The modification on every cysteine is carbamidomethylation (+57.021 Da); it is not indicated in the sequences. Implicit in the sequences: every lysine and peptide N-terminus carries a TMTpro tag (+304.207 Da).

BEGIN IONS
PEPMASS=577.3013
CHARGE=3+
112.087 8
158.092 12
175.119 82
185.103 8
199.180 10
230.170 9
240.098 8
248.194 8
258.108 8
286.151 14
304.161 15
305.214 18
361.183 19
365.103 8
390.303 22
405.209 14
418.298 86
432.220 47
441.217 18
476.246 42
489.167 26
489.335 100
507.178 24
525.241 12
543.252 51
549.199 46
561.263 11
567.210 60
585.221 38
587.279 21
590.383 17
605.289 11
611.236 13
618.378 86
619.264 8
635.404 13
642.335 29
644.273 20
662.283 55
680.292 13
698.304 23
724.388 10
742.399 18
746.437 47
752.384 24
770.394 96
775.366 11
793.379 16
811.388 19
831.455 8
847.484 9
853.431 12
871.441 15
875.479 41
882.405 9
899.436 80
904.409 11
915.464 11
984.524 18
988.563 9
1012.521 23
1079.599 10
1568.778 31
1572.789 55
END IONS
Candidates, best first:
1. LAEQELLEATER with an aluminium ion in place of three protons (+23.958 Da) (unlocalised), fairly high
Protein's organism: Python bivittatus
Ion assignments: 489.34 is b2 | 618.38 is b3 | 418.30 is b1 | 175.12 is y1 | 899.44 is b5 | 746.44 is b4 | 476.25 is y4 | 1012.52 is b6 | 390.30 is a1 | 587.28 is y5-H2O | 984.52 is a6 | 305.21 is intact tag | 590.38 is a3 | 871.44 is a5 | 304.16 is y2 | 286.15 is y2-H2O | 405.21 is y3 | 158.09 is y1-NH3 | 605.29 is y5 | 882.41 is b5-NH3 | 112.09 is imm. R-NH3 | 831.46 is y7 | 240.10 is internal EQ-H2O | 258.11 is internal EQ

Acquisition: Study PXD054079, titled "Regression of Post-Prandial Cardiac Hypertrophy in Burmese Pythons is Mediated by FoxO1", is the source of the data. Sample from Python bivittatus. Recorded for this sample: material: heart ventricle tissue; mixed: pooled feeding timepoints (TMT multiplex). Cleaved with trypsin. Tandem mass spectra were obtained on Q Exactive HF-X. Charge deconvolution was applied to those fragments whose charge was readable.